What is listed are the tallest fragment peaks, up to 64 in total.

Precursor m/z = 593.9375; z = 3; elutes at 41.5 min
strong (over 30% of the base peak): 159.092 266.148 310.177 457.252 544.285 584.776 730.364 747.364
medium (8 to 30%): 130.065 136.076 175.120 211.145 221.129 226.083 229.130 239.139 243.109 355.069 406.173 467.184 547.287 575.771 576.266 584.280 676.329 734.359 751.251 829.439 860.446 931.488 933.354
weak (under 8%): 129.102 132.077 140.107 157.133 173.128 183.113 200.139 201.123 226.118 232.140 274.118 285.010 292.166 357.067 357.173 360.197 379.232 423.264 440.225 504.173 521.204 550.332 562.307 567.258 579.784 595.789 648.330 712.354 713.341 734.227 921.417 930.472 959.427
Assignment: NQYDN(deam)DVTVWSPQGR
Reliability: 0.99
Mods: deamidation on N5
Precursor mass error: +2.6 ppm
Bonds covered: 12 of 14
Taxon: Homo sapiens
Neutral mass: 1778.791 Da
Order taken from the database: N1-Q2, N5-D6
Fragment annotation: 175.120 is y_1 | 232.140 is y_2 | 360.197 is y_3 | 457.252 is y_4 | 229.130 is y_4++ | 544.285 is y_5 | 730.364 is y_6 | 829.439 is y_7 | 930.472 is y_8 | 243.109 is b_2 | 406.173 is b_3 | 521.204 is b_4 | 751.251 is b_6 | 440.225 is y_4-NH3 | 712.354 is y_6-H2O | 713.341 is y_6-NH3 | 357.173 is y_6-NH3++ | 226.083 is b_2-NH3 | 504.173 is b_4-NH3 | 734.227 is b_6-NH3 | 933.354 is b_8-H2O | 173.128 is internal VT-CO | 183.113 is internal VT-H2O | 201.123 is internal VT | 226.118 is internal PQ | 274.118 is internal WS | 136.076 is Y immonium | 159.092 is W immonium

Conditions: In terms of species, the sample is from Homo sapiens. The proteins had been digested by trypsin. The fragmentation method was HCD.